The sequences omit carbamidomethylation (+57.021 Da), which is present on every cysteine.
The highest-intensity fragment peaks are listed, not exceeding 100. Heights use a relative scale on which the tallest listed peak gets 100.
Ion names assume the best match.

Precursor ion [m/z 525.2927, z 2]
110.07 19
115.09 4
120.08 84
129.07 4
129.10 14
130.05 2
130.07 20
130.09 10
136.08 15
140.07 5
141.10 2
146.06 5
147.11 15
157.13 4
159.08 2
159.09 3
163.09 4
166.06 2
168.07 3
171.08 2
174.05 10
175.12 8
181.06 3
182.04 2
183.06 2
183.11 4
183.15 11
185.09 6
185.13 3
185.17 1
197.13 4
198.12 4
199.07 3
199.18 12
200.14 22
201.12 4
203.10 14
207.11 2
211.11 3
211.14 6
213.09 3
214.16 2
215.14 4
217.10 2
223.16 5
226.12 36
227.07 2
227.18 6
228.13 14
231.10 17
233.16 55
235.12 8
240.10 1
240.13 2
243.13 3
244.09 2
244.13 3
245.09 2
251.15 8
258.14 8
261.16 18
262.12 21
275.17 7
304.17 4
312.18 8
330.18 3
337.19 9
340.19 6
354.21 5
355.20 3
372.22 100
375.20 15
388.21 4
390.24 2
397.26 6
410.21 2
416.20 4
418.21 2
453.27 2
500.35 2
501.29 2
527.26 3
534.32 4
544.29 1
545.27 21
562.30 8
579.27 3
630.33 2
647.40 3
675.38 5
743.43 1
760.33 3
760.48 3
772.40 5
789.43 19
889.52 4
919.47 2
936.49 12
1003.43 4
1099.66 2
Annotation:
F immonium: 120.08
y1-H2O: 129.10
y1-NH3: 130.09
y1: 147.11
W immonium: 159.09
int(PQ-CO): 198.12
int(NI-CO): 200.14
int(PQ): 226.12
int(NI): 228.13
a2: 233.16
y2-NH3: 258.14
b2: 261.16
int(FN): 262.12
y2: 275.17
int(IW[+3.9949]): 304.17
y3-H2O: 354.21
y3-NH3: 355.20
y3: 372.22
b3: 375.20
int(NIW[+3.9949]): 418.21
y4-H2O: 544.29
y4-NH3: 545.27
y4: 562.30
y5: 675.38
y6-NH3: 772.40
y6: 789.43
y7-NH3: 919.47
y7: 936.49
Proposed peptide: IFNIW[+3.9949]PQK [90%]
Mass error: +0.3 ppm | Matched intensity: 60% | Precursor neutral mass: 1048.571 Da | Residues whose order the peaks leave open: none

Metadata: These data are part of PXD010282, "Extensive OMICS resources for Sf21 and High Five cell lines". The study's record names Spodoptera frugiperda and Trichoplusia ni. The sample: strain: Sf21; material: cells; extract: tryptic peptides, high pH reversed-phase prefractionated; method: MaxQuant Andromeda peak list, HCD FTMS. The digesting enzyme was trypsin. Note that fragments of known charge are reported as if singly charged.